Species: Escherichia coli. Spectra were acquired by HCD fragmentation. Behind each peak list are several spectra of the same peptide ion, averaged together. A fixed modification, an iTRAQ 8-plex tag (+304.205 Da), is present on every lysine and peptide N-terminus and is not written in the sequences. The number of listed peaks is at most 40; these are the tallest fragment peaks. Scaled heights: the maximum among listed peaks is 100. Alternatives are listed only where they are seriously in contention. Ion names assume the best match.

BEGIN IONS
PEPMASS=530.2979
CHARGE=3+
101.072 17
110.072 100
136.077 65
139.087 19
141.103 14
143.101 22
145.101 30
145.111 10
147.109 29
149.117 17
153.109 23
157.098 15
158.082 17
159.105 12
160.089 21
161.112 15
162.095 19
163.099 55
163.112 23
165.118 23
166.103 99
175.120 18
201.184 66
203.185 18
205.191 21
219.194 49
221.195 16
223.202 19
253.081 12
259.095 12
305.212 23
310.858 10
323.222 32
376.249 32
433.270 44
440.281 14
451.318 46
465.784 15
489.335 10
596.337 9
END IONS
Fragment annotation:
451.318	y1 +K
433.270	b1 +Q
596.337	b2 +Y
101.072	Imm-Q
136.077	Imm-Y
305.212	cleaved tag
Ranked matches:
  QYQADDLK (high, 90%)
Mods: only the fixed ones; Formula: C56[13C]14H113N17[15N]2O22; Taxon: Escherichia coli; Residues the ladder does not order: Q3-L7